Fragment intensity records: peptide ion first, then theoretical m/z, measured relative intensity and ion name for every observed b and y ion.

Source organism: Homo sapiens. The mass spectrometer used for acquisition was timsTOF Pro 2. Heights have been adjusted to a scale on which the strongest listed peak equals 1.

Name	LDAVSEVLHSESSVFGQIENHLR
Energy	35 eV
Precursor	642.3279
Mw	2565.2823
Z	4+
288.203 <0.346> y2
399.224 <1.000> b4
425.262 <0.654> y3
483.759 <0.702> y8^2
486.256 <0.711> b5
539.305 <0.664> y4
557.294 <0.952> y9^2
590.796 <0.846> b11^2
668.347 <0.336> y5
781.432 <0.692> y6
801.897 <0.577> y14^2
870.427 <0.740> y15^2
909.490 <0.269> y7
966.512 <0.702> y8
976.503 <0.529> y17^2
1084.540 <0.971> y19^2
1113.580 <0.711> y9
1212.648 <0.202> y10

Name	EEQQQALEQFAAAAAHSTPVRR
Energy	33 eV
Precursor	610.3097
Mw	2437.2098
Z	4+
358.214 <0.690> y6^2
387.151 <0.825> b3
426.744 <0.976> y7^2
497.781 <0.667> y9^2
515.210 <0.793> b4
527.341 <0.349> y4
533.299 <0.865> y10^2
568.818 <1.000> y11^2
604.336 <0.444> y12^2
628.389 <0.524> y5
643.268 <0.349> b5
677.871 <0.754> y13^2
714.305 <0.516> b6
715.421 <0.437> y6
741.900 <0.587> y14^2
806.421 <0.540> y15^2
827.389 <0.341> b7
852.480 <0.865> y7
862.963 <0.540> y16^2
994.554 <0.198> y9
1065.591 <0.079> y10
1084.491 <0.294> b9
1207.665 <0.206> y12

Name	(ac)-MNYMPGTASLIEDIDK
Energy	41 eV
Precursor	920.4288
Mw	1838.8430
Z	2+
288.101 <0.151> b2
451.165 <1.000> b3
490.251 <0.556> y4
582.205 <0.421> b4
619.293 <0.159> y5
732.377 <0.381> y6
932.494 <0.294> y8
1161.600 <0.087> y11
1258.652 <0.437> y12
1389.693 <0.468> y13